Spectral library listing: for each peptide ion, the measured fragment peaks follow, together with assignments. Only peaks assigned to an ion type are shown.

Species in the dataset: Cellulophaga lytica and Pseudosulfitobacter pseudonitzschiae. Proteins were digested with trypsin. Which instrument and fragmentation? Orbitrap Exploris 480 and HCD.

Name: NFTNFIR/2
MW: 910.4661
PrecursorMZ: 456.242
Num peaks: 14
120.081 37 Imm-F
175.119 18 y1
234.124 54 a2
245.093 4 b2-NH3
262.119 9 b2
288.203 7 y2
363.167 6 b3
435.270 13 y3
532.287 6 y4-NH3
549.315 36 y4
632.358 4 y5-H2O
633.334 4 y5-NH3
650.362 100 y5
797.437 9 y6
Assignment confidence: 0.99

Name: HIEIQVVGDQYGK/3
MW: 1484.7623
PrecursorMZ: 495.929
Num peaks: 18
101.071 28 Imm-Q
110.071 20 Imm-H
129.102 72 y1-H2O
130.086 13 y1-NH3
136.076 26 Imm-Y
147.113 24 y1
251.151 17 b2
301.117 12 GDQ internal
311.172 16 b5 2+
367.197 18 y3
380.193 25 b3
478.228 12 y4-NH3
493.278 45 b4
610.285 12 y5
621.336 82 b5
667.305 100 y6
720.404 39 b6
766.375 45 y7
Assignment confidence: 0.99

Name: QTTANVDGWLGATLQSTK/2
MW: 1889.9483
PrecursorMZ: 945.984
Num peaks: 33
129.102 11 y1-H2O
147.113 8 y1
202.119 8 a2
212.104 8 b2-H2O
230.114 21 b2
287.135 11 TAN internal
313.153 8 b3-H2O
331.164 8 b3
335.193 24 y3
384.188 12 b4-H2O
385.173 18 b4-NH3
402.200 7 b4
463.254 22 y4
498.233 9 b5-H2O
499.214 24 b5-NH3
516.241 11 b5
576.337 19 y5
597.299 10 b6-H2O
598.283 50 b6-NH3
677.386 25 y6
712.326 10 b7-H2O
748.421 12 y7
805.442 96 y8
918.527 66 y9
936.976 73 p-H2O 2+
956.418 9 b9-NH3
1104.609 19 y10
1161.626 54 y11
1276.654 100 y12
1375.727 25 y13
1489.766 27 y14
1560.792 12 y15
1661.840 10 y16
Assignment confidence: 0.99

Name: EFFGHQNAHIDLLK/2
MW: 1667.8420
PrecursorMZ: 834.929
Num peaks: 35
110.071 15 Imm-H
120.081 11 Imm-F
129.102 17 y1-H2O
147.113 22 y1
249.124 17 a2
260.197 20 y2
277.118 14 b2
373.282 21 y3
488.307 29 y4
534.735 20 b9 2+
590.271 12 a5
594.830 25 y10 2+
601.391 10 y5
618.264 12 b5
623.339 25 y11 2+
639.787 48 b11-H2O 2+
648.792 100 b11 2+
696.331 24 b12-H2O 2+
696.873 32 y12 2+
705.334 49 b12 2+
738.454 13 y6
746.327 11 b6
761.873 14 b13 2+
770.414 12 y13 2+
809.488 9 y7
825.923 70 p-H2O 2+
923.535 17 y8
931.403 16 b8
1034.555 11 y9-NH3
1051.600 22 y9
1068.472 15 b9
1181.540 8 b10
1245.663 15 y11
1296.578 13 b11
1409.664 8 b12
Assignment confidence: 0.99